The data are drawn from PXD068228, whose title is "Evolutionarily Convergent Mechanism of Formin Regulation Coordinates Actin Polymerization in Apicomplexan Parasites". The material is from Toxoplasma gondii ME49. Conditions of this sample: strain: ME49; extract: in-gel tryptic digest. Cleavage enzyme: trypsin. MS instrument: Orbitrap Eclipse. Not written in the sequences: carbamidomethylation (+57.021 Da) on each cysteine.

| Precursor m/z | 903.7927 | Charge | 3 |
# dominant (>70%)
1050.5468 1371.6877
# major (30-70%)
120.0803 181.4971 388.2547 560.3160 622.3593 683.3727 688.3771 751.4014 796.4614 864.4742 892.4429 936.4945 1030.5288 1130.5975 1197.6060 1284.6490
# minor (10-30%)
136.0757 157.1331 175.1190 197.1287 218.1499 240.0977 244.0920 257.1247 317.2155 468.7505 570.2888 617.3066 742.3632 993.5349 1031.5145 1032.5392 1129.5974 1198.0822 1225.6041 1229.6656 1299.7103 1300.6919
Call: AIEQQLIDADQLSSFGELEYAAVAK
Probability: 99%
PTMs: none; Chemical formula: C120H189N29O42; Monoisotopic mass: 2708.3545 Da; Error: +0.7 ppm; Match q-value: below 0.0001; From protein: BRCT domain-containing protein (TGME49_258480, S8GLE9); Position in protein: 13-37; Species: Toxoplasma gondii; Residues the ladder does not order: A1-Q5, D8-Q11, Y20-A21, A24-K25
Assignments: 218.15 [y2], 317.22 [y3], 388.25 [y4], 622.36 [y6], 751.40 [y7], 864.47 [y8], 993.53 [y9], 1050.55 [y10], 1197.61 [y11], 1284.65 [y12], 1371.69 [y13], 570.29 [b5], 683.37 [b6], 796.46 [b7], 1225.60 [b11], 1032.54 [y10-H2O], 157.13 [a2], 244.09 [internal DQ], 257.12 [internal QQ], 120.08 [Imm-F], 136.08 [Imm-Y]
Another precursor seems to contribute: NFQQVTATVM[Oxidation]EQSFQLENQAAVVDNLQASLNR/4 at m/z 903.20, with 175.12 [y1], 560.32 [y5], 617.31 [b5], 688.38 [y6], 1030.53 [y9], 1129.60 [y10], 1299.71 [y12]